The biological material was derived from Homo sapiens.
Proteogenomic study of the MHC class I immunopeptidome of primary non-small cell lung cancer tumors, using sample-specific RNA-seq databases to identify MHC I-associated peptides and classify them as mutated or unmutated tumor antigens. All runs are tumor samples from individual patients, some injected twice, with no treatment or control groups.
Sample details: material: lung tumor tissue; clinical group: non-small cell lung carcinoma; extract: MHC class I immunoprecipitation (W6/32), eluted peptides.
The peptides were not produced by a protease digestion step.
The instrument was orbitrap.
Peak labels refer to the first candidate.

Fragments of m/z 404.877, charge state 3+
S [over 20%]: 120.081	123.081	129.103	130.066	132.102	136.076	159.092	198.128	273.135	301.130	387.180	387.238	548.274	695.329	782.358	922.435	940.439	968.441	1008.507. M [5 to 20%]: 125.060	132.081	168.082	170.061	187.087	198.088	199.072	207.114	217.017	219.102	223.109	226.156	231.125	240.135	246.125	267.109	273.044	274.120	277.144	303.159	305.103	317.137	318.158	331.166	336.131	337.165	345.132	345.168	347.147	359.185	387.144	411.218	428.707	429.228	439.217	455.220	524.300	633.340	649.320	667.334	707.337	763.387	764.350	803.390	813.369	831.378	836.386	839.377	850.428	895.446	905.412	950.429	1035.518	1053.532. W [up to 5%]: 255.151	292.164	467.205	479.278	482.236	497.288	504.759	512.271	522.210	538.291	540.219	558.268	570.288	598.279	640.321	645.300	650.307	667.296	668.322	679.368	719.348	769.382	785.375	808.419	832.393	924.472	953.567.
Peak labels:
* 132.102 = y1
* 136.076 = imm Y
* 159.092 = imm W
* 273.135 = a2
* 301.130 = b2
* 411.218 = b3-H2O
* 429.228 = b3
* 482.236 = int(KHES)
* 538.291 = y8++
* 540.219 = int(HESW)
* 548.274 = b4-H2O
* 558.268 = int(YKHE)
* 667.334 = a5
* 695.329 = b5
* 764.350 = b6-H2O
* 782.358 = b6
* 940.439 = a7
* 950.429 = b7-H2O
* 968.441 = b7
Peptide call: HYKHESWLL (99%)
Mods: none
Calculated monoisotopic mass: 1211.6087 Da
Explained intensity: 39%
Bond coverage: 7 of 8
Taxon: Homo sapiens
Neutral mass: 1211.609 Da